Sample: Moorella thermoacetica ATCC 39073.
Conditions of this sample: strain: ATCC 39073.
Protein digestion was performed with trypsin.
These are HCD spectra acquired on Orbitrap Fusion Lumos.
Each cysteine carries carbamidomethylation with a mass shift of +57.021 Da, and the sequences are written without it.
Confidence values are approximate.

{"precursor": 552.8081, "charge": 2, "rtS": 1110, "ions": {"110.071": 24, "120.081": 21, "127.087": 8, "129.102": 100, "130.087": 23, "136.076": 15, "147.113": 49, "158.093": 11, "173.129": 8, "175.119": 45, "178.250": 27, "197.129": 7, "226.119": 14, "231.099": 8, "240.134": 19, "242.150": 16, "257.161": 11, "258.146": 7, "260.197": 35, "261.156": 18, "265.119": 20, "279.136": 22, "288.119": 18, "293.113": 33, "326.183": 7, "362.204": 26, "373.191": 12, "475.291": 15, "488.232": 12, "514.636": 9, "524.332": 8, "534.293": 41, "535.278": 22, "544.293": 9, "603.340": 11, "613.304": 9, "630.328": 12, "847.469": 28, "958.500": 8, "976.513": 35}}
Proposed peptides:
* KEMLQITNK (confidence 0.99)
Calculated monoisotopic mass: 1103.6009 Da | Mass error: +0.7 ppm | Matched intensity: 46% | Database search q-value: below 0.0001 | Precursor neutral mass: 1103.602 Da | Residues whose order the peaks leave open: M3-L4
Annotated peaks: y_1+ 147.113; y_2+ 261.156; y_3+ 362.204; y_4+ 475.291; y_5+ 603.340; y_7+ 847.469; y_8+ 976.513; b_2+ 258.146; b_5+ 630.328; b_8+ 958.500; y_1-H2O+ 129.102; y_1-NH3+ 130.087; b_2-H2O+ 240.134; b_5-NH3+ 613.304; p-NH3++ 544.293; internal-MLQ 373.191